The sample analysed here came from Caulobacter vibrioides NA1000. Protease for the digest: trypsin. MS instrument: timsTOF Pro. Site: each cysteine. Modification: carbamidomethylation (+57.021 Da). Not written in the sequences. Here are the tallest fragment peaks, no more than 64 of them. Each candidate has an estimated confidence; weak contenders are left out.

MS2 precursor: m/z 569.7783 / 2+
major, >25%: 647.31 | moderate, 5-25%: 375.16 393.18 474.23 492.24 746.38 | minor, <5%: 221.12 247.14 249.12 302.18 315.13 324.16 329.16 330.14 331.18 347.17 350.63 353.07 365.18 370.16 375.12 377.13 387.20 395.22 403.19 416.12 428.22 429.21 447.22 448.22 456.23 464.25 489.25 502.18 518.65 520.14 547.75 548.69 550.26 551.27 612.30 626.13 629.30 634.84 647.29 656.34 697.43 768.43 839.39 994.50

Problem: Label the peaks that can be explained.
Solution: y3 at 387.20, y4 at 550.26, y5 at 647.31, y5++ at 324.16, y6 at 746.38, y8 at 994.50, b4 at 393.18, b5 at 492.24, y5-H2O at 629.30, y6-NH3++ at 365.18, b4-H2O at 375.16, b5-H2O at 474.23, a5 at 464.25, internal FV at 247.14, internal TF at 249.12

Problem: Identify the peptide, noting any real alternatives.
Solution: GSTFVPYPDR
Estimated confidence: high, 99%

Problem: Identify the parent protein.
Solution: peptidoglycan lytic exotransglycosylase (CCNA_03856, A0A0H3CDC9), residues 185 to 194.